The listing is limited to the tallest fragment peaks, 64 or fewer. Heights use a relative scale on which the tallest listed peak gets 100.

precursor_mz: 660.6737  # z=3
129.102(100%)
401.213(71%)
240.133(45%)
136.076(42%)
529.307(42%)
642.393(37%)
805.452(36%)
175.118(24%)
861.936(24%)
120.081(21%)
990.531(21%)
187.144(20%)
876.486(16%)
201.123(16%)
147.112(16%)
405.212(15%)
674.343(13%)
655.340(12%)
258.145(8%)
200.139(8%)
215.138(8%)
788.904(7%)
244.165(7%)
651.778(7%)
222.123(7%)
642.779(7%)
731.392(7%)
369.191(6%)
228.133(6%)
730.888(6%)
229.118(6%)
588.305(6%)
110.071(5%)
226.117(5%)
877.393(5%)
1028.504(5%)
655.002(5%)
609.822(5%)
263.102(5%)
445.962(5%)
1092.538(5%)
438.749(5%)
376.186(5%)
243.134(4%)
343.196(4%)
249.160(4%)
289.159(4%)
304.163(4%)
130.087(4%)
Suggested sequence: unknown
Measured neutral mass: 1978.999 Da

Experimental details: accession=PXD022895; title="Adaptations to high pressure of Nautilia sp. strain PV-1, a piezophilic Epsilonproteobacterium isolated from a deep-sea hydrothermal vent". Organism(s): Nautilia sp. PV-1. Sample conditions: strain: PV-1; material: cells; genome: NZ_CP026530. Proteolysis was carried out with trypsin. Analysis was carried out on Q Exactive HF.